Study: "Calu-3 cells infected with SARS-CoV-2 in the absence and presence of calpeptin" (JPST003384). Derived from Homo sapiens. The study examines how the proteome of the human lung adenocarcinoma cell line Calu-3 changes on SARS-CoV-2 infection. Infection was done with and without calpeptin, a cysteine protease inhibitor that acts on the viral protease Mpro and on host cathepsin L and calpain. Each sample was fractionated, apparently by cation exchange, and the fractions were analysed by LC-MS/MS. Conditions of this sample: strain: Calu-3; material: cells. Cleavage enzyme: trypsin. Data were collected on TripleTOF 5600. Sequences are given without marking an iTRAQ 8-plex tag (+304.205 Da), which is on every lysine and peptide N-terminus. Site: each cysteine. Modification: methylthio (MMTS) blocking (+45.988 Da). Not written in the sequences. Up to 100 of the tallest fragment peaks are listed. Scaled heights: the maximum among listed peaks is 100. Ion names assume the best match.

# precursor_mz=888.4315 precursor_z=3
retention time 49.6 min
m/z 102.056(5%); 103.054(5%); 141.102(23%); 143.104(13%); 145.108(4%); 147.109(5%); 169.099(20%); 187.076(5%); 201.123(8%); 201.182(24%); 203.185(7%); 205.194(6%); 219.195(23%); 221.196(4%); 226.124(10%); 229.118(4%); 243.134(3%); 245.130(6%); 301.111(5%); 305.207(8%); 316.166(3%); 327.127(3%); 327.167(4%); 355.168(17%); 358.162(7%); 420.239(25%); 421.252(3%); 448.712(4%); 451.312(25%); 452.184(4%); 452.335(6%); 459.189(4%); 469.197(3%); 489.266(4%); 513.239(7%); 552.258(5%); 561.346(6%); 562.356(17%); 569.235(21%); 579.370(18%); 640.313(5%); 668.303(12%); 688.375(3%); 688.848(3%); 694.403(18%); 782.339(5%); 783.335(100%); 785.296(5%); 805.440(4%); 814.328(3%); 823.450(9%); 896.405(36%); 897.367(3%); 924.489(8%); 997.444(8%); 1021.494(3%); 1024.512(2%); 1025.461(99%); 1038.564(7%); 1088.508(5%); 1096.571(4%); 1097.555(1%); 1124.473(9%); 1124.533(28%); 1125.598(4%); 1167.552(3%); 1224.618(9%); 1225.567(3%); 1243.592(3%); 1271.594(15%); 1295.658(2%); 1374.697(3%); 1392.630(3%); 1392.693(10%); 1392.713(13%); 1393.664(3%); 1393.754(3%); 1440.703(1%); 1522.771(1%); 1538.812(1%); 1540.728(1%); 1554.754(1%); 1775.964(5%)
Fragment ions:
451.31 y1 +K
579.37 y2 +Q
694.40 y3 +D
823.45 y4 +E
924.49 y5 +T
1224.62 y8 +GEN
1295.66 y9 +A
1392.69 y10 +P
420.24 b1 +D
569.24 b2 +C
668.30 b3 +V
783.34 b4 +D
896.41 b5 +I
1025.46 b6 +E
1124.53 b7 +V
1271.59 b8 +F
562.36 y2-NH3
805.44 y4-H2O
1021.49 y6-NH3
1374.70 y10-H2O
640.31 a3
1243.59 a8
141.10 internal PA-CO
169.10 internal PA
201.12 internal DI-CO
229.12 internal DI
243.13 internal IE
245.13 internal FP
316.17 internal FPA
358.16 internal DIE
102.06 imm E
Peptide candidates:
  DCVDIEVFPAGENTEDQK, confident
Share of listed intensity explained: 66%
Backbone bonds with an ion: 15 of 17
Organism: Homo sapiens